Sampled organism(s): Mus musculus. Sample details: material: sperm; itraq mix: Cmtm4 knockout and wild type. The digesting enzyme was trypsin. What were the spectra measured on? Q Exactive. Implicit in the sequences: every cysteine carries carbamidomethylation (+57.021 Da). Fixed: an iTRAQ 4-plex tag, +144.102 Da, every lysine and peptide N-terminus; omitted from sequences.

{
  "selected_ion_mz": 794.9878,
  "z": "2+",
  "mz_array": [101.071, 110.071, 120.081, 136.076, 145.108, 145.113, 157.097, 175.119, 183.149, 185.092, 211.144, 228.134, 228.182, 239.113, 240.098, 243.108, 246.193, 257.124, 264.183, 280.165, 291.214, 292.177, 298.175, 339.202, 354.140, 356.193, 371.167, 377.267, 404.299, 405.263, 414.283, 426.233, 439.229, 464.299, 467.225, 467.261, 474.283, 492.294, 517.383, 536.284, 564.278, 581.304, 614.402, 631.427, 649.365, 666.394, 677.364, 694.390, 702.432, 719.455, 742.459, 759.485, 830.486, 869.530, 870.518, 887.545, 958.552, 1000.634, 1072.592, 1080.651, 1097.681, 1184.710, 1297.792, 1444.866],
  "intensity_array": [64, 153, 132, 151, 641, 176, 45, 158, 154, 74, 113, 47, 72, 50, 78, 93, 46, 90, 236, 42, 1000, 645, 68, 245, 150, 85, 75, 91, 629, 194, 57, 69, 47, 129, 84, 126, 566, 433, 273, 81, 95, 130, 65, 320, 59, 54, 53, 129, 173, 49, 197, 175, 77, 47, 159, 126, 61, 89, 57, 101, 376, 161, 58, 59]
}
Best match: FLSPLQQNLLK - 0.99
Modified residues: only the fixed ones; Calculated mass: 1587.9592 Da; Intensity explained: 84%; Cleavages seen: 10 of 10; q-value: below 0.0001; Protein: UDP-glucose:glycoprotein glucosyltransferase 1 (Uggt1, Q6P5E4); Residues: 109-119; Neutral mass: 1587.961 Da
Marked peaks: 291.214 -> y1, 404.299 -> y2, 517.383 -> y3, 631.427 -> y4, 759.485 -> y5, 887.545 -> y6, 1000.634 -> y7, 1097.681 -> y8, 1184.710 -> y9, 1297.792 -> y10, 292.177 -> b1, 405.263 -> b2, 492.294 -> b3, 702.432 -> b5, 830.486 -> b6, 958.552 -> b7, 1072.592 -> b8, 614.402 -> y4-NH3, 742.459 -> y5-NH3, 870.518 -> y6-NH3, 1080.651 -> y8-NH3, 474.283 -> b3-H2O, 264.183 -> a1, 377.267 -> a2, 464.299 -> a3, 157.097 -> int(SP-CO), 183.149 -> int(PL-CO), 185.092 -> int(SP), 211.144 -> int(PL), 228.134 -> int(NL), 243.108 -> int(QN), 257.124 -> int(QQ), 280.165 -> int(LSP-H2O), 298.175 -> int(LSP), 339.202 -> int(PLQ), 356.193 -> int(QNL), 371.167 -> int(QQN), 426.233 -> int(SPLQ), 467.261 -> int(PLQQ), 581.304 -> int(PLQQN), 694.390 -> int(PLQQNL), 101.071 -> imm. Q, 120.081 -> imm. F, 145.108 -> intact tag